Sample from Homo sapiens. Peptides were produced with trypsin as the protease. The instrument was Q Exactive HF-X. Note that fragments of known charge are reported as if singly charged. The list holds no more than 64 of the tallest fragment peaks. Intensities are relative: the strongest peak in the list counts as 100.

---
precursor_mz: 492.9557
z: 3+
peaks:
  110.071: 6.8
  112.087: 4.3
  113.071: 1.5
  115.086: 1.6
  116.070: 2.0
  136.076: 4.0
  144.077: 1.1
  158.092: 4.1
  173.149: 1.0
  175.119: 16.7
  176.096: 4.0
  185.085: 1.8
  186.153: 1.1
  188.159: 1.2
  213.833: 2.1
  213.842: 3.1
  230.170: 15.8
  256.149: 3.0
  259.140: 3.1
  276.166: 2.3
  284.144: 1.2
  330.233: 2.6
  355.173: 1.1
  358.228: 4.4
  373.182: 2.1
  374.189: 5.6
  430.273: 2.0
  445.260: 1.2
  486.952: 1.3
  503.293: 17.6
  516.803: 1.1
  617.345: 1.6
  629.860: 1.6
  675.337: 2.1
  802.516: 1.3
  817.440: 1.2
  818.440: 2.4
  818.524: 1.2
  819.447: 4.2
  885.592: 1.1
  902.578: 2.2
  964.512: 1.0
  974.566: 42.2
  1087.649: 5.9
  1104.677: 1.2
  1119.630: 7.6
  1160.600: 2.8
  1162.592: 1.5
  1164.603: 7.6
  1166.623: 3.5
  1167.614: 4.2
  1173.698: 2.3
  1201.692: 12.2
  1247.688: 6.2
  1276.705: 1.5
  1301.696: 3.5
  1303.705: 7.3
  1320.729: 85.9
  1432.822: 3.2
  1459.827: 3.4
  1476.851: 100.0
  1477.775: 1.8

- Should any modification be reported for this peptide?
  Yes; a TMT 6/10/11-plex tag on the N-terminus and a TMT 6/10/11-plex tag on K3.

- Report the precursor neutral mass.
  1475.845 Da, which is the difference m/z − 1.00728 multiplied by 3.

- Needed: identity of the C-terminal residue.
  R, that is, arginine.

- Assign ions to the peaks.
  {"y1": 175.119, "y2": 276.166, "y4": 503.293, "y6": 675.337, "y7(2+)": 516.803, "y8": 1119.630, "b1": 358.228, "b2": 445.260, "b3": 802.516, "b4(2+)": 430.273, "b5": 974.566, "b6": 1087.649, "b7": 1201.692, "y1-NH3": 158.092, "y2-NH3": 259.140, "y3-NH3": 373.182, "a1": 330.233, "a7": 1173.698, "parent-H2O(3+)": 486.952, "parent": 1476.851, "int. SK[TMT6plex]GD": 617.345, "immonium R-NH3": 112.087, "tag ion": 230.170}

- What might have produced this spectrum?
  [TMT6plex]-QSK[TMT6plex]GDINTR
Probability: 99%
Alternative assignments: none in contention

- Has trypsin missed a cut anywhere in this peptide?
  Yes, 1; the enzyme did not cut after K3.

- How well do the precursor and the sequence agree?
  m/z calculated: 492.9560. Resulting error: -0.6 ppm.